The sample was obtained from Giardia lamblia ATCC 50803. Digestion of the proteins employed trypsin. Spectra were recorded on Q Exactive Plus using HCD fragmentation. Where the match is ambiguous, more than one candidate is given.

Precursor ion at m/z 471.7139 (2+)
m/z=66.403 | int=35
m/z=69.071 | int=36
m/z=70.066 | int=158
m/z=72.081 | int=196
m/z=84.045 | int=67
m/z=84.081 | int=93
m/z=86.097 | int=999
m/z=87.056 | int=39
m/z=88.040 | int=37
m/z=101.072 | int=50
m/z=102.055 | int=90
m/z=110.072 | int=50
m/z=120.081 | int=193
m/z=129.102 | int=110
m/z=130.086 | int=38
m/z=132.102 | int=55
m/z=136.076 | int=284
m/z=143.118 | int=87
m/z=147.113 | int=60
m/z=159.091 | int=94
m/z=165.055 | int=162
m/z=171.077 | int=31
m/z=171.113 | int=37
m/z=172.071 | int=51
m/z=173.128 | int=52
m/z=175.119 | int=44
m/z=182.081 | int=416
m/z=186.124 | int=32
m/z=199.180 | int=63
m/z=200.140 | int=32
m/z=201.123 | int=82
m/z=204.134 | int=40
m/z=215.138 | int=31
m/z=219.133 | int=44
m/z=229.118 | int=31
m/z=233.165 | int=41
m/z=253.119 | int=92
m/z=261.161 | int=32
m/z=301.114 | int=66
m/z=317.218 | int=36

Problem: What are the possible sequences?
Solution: {"NGEFLEAY": "90%"}

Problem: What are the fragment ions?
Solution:
  86.097 imm L/I
  182.081 y1
  136.076 imm Y
  120.081 imm F
  253.119 y2
  102.055 imm E
  84.045 imm E-H2O
  301.114 b3
  172.071 b2
  233.165 int(FL-CO)
  87.056 a1
  261.161 int(FL)

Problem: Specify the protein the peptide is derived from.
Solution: Protein disulfide isomerase PDI5 (GL50803_008064, A0A644EZT8, Giardia intestinalis), residues 92 to 99.

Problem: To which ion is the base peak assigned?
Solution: m/z 86.097 is identified as imm L/I, representing the immonium ion of leucine or isoleucine.

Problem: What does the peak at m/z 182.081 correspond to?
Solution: The peak at m/z 182.081 is the ion y1, which here means the last residue (Y), charge 1+.